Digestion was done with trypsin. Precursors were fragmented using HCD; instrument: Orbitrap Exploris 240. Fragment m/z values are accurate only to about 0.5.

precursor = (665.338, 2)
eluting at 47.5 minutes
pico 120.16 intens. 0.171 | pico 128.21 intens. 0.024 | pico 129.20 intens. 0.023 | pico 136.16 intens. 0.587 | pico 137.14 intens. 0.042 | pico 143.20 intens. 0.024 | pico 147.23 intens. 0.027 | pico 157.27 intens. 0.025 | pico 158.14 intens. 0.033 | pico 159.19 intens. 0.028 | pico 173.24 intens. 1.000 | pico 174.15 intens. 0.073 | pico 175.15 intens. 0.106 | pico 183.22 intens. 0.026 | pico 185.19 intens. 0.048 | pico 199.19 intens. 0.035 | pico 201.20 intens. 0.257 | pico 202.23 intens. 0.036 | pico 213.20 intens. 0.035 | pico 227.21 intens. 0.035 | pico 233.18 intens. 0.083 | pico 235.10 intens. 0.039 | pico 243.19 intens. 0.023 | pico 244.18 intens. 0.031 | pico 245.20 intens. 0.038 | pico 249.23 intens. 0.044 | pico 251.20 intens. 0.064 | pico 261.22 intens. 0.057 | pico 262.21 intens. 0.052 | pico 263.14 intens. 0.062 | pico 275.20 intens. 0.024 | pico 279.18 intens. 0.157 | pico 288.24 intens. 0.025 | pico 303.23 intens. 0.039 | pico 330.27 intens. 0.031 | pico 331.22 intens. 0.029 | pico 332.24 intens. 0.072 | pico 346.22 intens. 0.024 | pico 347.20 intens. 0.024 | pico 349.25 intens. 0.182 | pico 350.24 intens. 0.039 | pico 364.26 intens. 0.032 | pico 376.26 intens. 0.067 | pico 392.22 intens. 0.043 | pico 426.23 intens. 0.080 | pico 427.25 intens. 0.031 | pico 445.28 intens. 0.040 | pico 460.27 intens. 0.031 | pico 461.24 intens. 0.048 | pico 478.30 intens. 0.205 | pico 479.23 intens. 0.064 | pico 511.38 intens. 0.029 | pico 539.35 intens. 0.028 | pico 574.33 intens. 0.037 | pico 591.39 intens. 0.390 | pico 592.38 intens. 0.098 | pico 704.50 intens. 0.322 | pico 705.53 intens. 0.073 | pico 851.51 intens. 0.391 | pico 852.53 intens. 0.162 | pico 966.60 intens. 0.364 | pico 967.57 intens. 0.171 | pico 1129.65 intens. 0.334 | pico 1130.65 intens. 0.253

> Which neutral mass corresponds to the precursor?
A neutral mass of 1328.661 Da follows from (m/z − 1.00728) × 2.

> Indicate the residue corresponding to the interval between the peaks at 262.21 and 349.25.
Spacing 87.04 -> serine (S), residue mass 87.03.

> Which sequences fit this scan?
SLYDFLLESSR
Confidence: firm

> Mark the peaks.
175.15 [y1], 262.21 [y2], 349.25 [y3], 478.30 [y4], 591.39 [y5], 704.50 [y6], 851.51 [y7], 426.23 [y7^2+], 966.60 [y8], 1129.65 [y9], 201.20 [b2], 364.26 [b3], 852.53 [b7], 157.27 [y1-H2O], 158.14 [y1-NH3], 244.18 [y2-H2O], 245.20 [y2-NH3], 332.24 [y3-NH3], 460.27 [y4-H2O], 574.33 [y5-NH3], 183.22 [b2-H2O], 346.22 [b3-H2O], 173.24 [a2], 120.16 [immonium F], 136.16 [immonium Y], 350.24 [y3 isotope], 592.38 [y5 isotope], 705.53 [y6 isotope], 967.57 [y8 isotope], 1130.65 [y9 isotope]

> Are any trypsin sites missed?
None present.

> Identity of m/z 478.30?
m/z 478.30 is identified as y4, representing the last 4 residues (ESSR), charge 1+.